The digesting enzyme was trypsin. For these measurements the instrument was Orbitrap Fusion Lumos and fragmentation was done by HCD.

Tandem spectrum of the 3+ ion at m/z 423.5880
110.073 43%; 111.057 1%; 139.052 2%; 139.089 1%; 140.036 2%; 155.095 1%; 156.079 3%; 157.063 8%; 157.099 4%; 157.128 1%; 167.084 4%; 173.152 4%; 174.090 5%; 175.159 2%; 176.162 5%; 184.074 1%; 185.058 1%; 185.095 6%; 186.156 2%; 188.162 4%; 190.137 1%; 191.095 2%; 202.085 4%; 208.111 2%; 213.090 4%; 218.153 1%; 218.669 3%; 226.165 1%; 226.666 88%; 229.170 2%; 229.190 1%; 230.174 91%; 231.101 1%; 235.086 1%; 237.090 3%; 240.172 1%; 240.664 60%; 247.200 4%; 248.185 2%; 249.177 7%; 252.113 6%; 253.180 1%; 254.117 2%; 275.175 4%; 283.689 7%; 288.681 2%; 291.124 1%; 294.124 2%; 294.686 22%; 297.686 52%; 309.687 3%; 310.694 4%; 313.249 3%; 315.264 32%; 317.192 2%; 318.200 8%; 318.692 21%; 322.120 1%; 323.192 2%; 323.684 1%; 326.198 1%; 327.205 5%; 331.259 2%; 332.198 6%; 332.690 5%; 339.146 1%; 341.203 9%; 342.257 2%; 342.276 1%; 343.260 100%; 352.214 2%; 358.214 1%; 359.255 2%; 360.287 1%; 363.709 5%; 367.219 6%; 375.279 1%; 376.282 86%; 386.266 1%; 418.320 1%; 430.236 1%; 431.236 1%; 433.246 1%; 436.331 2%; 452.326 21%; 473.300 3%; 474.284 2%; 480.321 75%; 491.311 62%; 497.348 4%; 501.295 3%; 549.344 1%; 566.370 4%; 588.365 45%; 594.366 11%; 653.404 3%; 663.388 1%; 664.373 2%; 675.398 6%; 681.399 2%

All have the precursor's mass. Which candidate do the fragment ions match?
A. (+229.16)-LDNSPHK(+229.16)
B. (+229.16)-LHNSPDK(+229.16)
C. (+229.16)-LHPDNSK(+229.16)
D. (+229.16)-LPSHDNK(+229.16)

B, (+229.16)-LHNSPDK(+229.16). Matched b and y ions stand at 2 for A, 12 for B, 4 for C and 2 for D.

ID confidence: 98%
Marked peaks:
110.073  immonium H
157.099  int SP-CO
167.084  int SP-H2O
174.090  int NS-CO
184.074  int NS-H2O
185.095  int SP
202.085  int NS
213.090  int PD
230.174  tag ion
240.664  b2++
252.113  int HN
288.681  b3-H2O++
294.686  y3++
297.686  b3++
315.264  a1+
332.198  b4-H2O++
332.690  b4-NH3++
339.146  int HNS
341.203  b4++
343.260  b1+
359.255  y1-NH3+
376.282  y1+
452.326  a2+
473.300  y2-H2O+
474.284  y2-NH3+
480.321  b2+
491.311  y2+
566.370  a3+
588.365  y3+
594.366  b3+
653.404  a4+
663.388  b4-H2O+
664.373  b4-NH3+
675.398  y4+
681.399  b4+